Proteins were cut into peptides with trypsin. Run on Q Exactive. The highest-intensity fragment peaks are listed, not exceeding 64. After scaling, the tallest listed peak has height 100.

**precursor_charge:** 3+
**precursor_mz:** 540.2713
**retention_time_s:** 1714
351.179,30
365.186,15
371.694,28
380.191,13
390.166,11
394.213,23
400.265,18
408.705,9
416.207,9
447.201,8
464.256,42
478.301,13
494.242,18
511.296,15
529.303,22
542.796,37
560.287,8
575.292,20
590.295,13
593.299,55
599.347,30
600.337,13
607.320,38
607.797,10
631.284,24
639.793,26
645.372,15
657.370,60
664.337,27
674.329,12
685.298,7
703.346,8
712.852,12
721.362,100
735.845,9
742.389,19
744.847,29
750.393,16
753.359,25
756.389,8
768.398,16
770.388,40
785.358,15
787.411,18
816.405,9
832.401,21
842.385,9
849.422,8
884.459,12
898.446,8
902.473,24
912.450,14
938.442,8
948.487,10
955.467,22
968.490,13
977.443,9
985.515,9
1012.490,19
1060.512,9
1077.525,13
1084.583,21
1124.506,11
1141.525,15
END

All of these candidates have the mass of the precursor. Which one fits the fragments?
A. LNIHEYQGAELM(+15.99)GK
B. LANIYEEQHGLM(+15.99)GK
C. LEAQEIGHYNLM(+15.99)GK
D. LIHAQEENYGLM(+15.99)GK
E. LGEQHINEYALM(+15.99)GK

A

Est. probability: 99%
Peak identities:
mz,ion
464.26,y4
593.30,y5
664.34,y6
721.36,y7
849.42,y8
1012.49,y9
1141.53,y10
639.79,y11++
753.36,y13++
607.32,b5
770.39,b6
898.45,b7
955.47,b8
529.30,y5-CH4SO
575.29,y5-H2O
600.34,y6-CH4SO
703.35,y7-H2O
416.21,y8-H2O++
948.49,y9-CH4SO
1077.53,y10-CH4SO
1124.51,y10-NH3
607.80,y11-CH4SO++
631.28,y11-NH3++
744.85,y13-NH3++
590.30,b5-NH3
938.44,b8-NH3
742.39,a6